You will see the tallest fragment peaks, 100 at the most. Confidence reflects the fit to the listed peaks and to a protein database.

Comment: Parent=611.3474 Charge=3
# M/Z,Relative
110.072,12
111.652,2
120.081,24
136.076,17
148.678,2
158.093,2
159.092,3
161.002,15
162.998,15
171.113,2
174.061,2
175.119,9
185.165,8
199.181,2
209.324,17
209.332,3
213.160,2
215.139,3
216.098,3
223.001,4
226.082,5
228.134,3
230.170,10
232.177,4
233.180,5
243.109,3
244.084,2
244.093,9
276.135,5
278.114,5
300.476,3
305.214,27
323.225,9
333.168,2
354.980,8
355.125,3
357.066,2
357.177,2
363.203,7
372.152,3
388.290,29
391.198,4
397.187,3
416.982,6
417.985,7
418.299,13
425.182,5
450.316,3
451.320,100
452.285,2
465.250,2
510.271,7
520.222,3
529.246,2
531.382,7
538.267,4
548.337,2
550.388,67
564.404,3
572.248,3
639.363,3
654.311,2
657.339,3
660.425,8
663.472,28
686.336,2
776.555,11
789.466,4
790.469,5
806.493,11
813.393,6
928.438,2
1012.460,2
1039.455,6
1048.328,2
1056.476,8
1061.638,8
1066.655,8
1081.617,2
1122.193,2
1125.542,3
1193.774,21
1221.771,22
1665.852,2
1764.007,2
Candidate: IGGYFFQNELLVK(tmtpro)
Assignment confidence: high, 99%
PTMs: a TMTpro tag on K13
Molecular formula: C82[13C]7H135N17[15N]2O22
Theoretical neutral mass: 1831.0205 Da
Intensity explained: 53%
Backbone bonds with an ion: 9 of 12
Marked peaks: 451.320 = y1, 550.388 = y2, 663.472 = y3, 776.555 = y4, 171.113 = b2, 228.134 = b3, 391.198 = b4, 538.267 = b5, 813.393 = b7, 1056.476 = b9, 1039.455 = b9-NH3, 363.203 = a4, 510.271 = a5, 185.165 = internal-LV-CO, 213.160 = internal-LV, 216.098 = internal-NE-CO, 226.082 = internal-NE-H2O, 243.109 = internal-QN, 244.093 = internal-NE, 276.135 = internal-FQ, 278.114 = internal-GGY, 357.177 = internal-NEL, 372.152 = internal-QNE, 425.182 = internal-GGYF, 120.081 = imm F, 136.076 = imm Y, 305.214 = tag ion

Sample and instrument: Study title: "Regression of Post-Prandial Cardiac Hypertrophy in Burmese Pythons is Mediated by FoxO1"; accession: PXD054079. The sample was prepared from Python bivittatus. Experimental condition: material: heart ventricle tissue; mixed: pooled feeding timepoints (TMT multiplex). Digestion: trypsin. Which instrument? Q Exactive HF-X. Fragment m/z values are singly charged equivalents where a charge could be assigned, and as recorded otherwise.